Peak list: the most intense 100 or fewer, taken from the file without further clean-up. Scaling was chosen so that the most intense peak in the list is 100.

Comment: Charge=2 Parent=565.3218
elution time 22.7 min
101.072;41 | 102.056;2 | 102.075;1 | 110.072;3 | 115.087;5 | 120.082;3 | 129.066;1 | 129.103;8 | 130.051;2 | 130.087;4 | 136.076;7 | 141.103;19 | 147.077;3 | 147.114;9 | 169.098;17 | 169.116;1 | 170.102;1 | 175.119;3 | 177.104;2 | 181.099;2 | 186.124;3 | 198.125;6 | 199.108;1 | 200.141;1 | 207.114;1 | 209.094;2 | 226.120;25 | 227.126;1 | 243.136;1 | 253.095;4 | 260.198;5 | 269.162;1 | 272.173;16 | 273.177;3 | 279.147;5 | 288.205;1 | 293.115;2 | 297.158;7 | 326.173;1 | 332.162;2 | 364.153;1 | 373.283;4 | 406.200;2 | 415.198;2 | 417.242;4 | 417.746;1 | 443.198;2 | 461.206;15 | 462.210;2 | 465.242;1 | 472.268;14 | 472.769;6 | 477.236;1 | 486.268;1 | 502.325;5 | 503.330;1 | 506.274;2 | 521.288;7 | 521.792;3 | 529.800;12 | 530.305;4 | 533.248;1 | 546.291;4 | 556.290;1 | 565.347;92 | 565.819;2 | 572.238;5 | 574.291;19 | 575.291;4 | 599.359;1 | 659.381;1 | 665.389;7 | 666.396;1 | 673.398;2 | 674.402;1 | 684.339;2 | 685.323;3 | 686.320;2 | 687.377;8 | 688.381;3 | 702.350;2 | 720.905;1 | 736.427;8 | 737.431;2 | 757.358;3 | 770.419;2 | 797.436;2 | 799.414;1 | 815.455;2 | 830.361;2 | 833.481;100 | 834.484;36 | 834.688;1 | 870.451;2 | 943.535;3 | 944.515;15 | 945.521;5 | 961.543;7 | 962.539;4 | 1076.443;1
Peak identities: y1 (147.114), y2 (260.198), y3 (373.283), y4 (502.325), y5 (665.389), y6 (736.427), y7 (833.481), y7^2+ (417.242), y8 (961.543), y9^2+ (529.800), b2 (169.098), b3 (297.158), b7 (757.358), y1-18 (129.103), y1-17 (130.087), y8-18 (943.535), y8-17 (944.515), y8-18^2+ (472.268), y9-17^2+ (521.288), b3-18 (279.147), a2 (141.103), a3 (269.162), int(PQ-28) (198.125), int(PQ) (226.120), int(EI) (243.136), int(YE) (293.115), int(PAY) (332.162), int(AYE) (364.153), int(YEI) (406.200), int(PAYE) (461.206), int(AYEI) (477.236), int(PAYEI) (574.291), int(PQPAYE) (686.320), int(PAYEII) (687.377), immonium Q (101.072), immonium E (102.056), immonium Y (136.076), immonium Q iso1 (102.075), b2 iso1 (170.102), int(PQ) iso1 (227.126), y7^2+ iso1 (417.746), int(PAYE) iso1 (462.210), y8-18^2+ iso1 (472.769), y4 iso1 (503.330), y9-17^2+ iso1 (521.792), y9^2+ iso1 (530.305), int(PAYEI) iso1 (575.291), y5 iso1 (666.396), int(PAYEII) iso1 (688.381), y6 iso1 (737.431), y7 iso1 (834.484), y8-17 iso1 (945.521), y8 iso1 (962.539)
Top hit: APQPAYEIIK
Estimated confidence: 0.99
Alternatives: n/a
Modified residues: none | Monoisotopic mass: 1128.6179 Da | Share of listed intensity explained: 71% | Bond coverage: 9 of 9 | Termini: one end was not made by the enzyme | Residues whose order the peaks leave open: none

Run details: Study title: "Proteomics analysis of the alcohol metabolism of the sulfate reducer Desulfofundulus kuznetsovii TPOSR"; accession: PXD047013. This sample is of Desulfofundulus sp. TPOSR origin. Conditions of this sample: strain: TPOSR (DSM 110707); genome: GCF_011393055.1; material: cells; treatment: methanol (20 mM) as electron donor; time: mid-exponential phase. Protein cleavage by trypsin. Peptides were fragmented with HCD and the spectra were recorded on Orbitrap Exploris 480.